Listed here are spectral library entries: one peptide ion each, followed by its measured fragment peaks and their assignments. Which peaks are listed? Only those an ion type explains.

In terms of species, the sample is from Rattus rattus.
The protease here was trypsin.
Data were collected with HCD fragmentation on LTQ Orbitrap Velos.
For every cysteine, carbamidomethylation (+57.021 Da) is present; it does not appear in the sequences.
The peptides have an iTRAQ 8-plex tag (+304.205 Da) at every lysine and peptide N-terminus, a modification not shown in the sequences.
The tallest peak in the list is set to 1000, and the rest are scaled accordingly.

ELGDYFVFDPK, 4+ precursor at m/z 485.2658
    136.076/273 imm Y
    219.149/119 internal FV-CO
    235.108/37 internal FD-CO
    247.144/84 internal FV
    251.102/20 internal DY-CO
    263.103/133 internal FD
    274.687/1000 y2++
    279.097/20 internal DY
    283.144/40 internal YF-CO
    286.140/31 internal LGD
    305.209/43 tag ion
    311.139/51 internal YF
    332.201/69 y3++
    336.119/38 internal GDY
    362.171/54 internal VFD
    406.260/13 a1
    410.207/17 internal YFV
    426.165/24 internal DYF
    434.252/415 b1
    451.315/317 y1
    483.188/22 internal GDYF
    509.240/24 internal FVFD
    530.357/19 y2-H2O
    548.368/790 y2
    604.358/48 b3
    663.393/74 y3
    701.376/19 b4-H2O
    719.384/430 b4
    810.463/68 y4
    854.452/35 a5
    864.436/16 b5-H2O
    882.448/489 b5
    909.529/16 y5
    1001.521/35 a6
    1011.505/21 b6-H2O
    1029.516/336 b6
    1128.583/49 b7
Conf.: 0.99

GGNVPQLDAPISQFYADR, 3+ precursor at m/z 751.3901
    101.071/17 imm Q
    112.087/19 imm R-NH3
    136.076/47 imm Y
    141.101/30 internal AP-CO
    158.092/36 y1-NH3
    169.097/25 internal AP
    175.119/258 y1
    183.149/202 internal PI-CO
    198.124/74 internal PQ-CO
    201.123/21 internal IS
    211.144/67 internal PI
    216.098/82 internal SQ
    226.118/352 internal PQ
    229.118/35 internal LD
    273.119/31 y2-NH3
    280.165/23 internal PIS-H2O
    283.144/31 internal FY-CO
    290.145/25 y2
    298.176/41 internal PIS
    305.210/28 tag ion
    311.139/27 internal FY
    339.201/52 internal PQL
    344.156/28 y3-NH3
    357.176/27 internal QLD
    361.183/43 y3
    362.231/83 b1
    363.166/57 internal SQF
    419.252/88 b2
    426.234/40 internal PISQ
    454.229/193 internal PQLD
    505.300/99 a3
    507.219/21 y4-NH3
    524.246/62 y4
    533.295/1000 b3
    604.369/368 a4
    632.363/634 b4
    671.314/62 y5
    782.347/20 y6-NH3
    799.373/34 y6
    829.481/23 a6
    857.476/100 b6
    886.405/193 y7
    999.489/53 y8
    1085.588/24 b8
    1096.542/162 y9
    1167.579/55 y10
    1282.603/18 y11
Conf.: 0.99